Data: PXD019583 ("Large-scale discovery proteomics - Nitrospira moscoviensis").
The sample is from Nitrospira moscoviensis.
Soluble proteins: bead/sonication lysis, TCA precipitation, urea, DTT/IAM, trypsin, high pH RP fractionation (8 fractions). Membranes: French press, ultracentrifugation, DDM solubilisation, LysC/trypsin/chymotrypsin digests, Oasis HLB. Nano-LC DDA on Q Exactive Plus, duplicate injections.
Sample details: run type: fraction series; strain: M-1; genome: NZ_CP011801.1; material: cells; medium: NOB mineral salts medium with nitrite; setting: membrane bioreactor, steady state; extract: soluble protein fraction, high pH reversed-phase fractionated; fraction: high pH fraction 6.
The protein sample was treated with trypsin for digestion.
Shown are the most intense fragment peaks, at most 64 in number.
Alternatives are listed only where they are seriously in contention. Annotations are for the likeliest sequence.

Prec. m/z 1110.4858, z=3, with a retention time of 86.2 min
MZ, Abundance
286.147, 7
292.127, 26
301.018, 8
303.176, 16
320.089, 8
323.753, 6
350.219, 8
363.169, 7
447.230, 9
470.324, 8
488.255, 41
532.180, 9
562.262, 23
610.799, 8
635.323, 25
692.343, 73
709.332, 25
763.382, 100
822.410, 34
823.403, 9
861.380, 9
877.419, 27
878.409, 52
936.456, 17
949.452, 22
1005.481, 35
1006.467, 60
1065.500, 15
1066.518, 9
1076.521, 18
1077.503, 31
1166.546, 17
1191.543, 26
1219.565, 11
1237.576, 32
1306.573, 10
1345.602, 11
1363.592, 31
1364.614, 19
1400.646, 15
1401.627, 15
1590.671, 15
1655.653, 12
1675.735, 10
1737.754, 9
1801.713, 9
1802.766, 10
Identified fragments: {"y2": 303.176, "y4": 488.255, "y5": 635.323, "y6": 692.343, "y7": 763.382, "y8": 878.409, "y9": 949.452, "y10": 1006.467, "y11": 1077.503, "y12": 1191.543, "y13": 1306.573, "y14": 1363.592, "b4": 447.230, "b5": 562.262, "b6": 709.332, "b7": 822.410, "b8": 936.456, "b9": 1065.500, "b10": 1166.546, "b11": 1237.576, "b12": 1400.646, "y2-NH3": 286.147, "y8-NH3": 861.380, "y18-CH4SO": 1737.754, "b11-H2O": 1219.565, "internal-YQ": 292.127, "internal-M[Oxidation]GD": 320.089}
Best candidate: KGNFDFINETAYQFGSM[Oxidation]GDNAGAN[Deamidated]AGFGQQR 0.98
Formula: C143H205N41O50S | Calculated monoisotopic mass: 3328.4480 Da | Precursor mass error: -3.7 ppm | Explained intensity: 75% | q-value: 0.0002 | Protein: Alginate export domain-containing protein (NITMOv2_4425, A0A0K2GIM6) | Residues: 354-384 | Species: Nitrospira moscoviensis | Observed mass: 3328.436 Da | Stretches of unproven order: K1-F4, Q13-M17, G28-Q29, Q30-R31